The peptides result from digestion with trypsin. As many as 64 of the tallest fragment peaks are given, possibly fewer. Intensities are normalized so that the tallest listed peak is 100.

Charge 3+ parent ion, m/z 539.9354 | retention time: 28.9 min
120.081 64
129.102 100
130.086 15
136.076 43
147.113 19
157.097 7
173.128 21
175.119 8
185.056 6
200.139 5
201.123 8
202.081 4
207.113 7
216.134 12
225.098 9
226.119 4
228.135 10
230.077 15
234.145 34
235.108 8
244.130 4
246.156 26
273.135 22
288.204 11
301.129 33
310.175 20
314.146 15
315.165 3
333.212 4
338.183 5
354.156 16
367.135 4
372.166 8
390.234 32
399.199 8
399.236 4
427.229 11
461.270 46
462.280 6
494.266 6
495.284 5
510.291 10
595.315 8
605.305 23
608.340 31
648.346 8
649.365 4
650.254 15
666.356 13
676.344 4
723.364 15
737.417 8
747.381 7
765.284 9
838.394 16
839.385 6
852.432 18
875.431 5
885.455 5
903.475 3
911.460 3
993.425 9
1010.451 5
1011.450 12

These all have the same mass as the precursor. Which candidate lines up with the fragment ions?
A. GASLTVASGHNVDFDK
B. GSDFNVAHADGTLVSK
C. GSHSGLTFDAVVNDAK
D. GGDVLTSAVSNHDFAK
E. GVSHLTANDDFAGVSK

E fits best. The number of matched b and y ions is 2 for A, 3 for B, 1 for C, 2 for D and 14 for E.

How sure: very strong, 99%
Fragment annotation: 129.102 is a2, 120.081 is immonium F, 461.270 is y5, 234.145 is y2, 390.234 is y4, 608.340 is y6, 147.113 is y1, 838.394 is y8, 230.077 is internal ND, 723.364 is y7, 130.086 is y1-NH3, 666.356 is b7, 216.134 is a3, 228.135 is internal AGV, 225.098 is internal SH, 993.425 is b10-NH3, 595.315 is b6, 648.346 is b7-H2O, 157.097 is b2, 494.266 is b5, 338.183 is internal SHL, 1010.451 is b10, 202.081 is internal ND-CO, 333.212 is y3, 226.119 is b3-H2O, 244.130 is b3, 315.165 is internal AGVS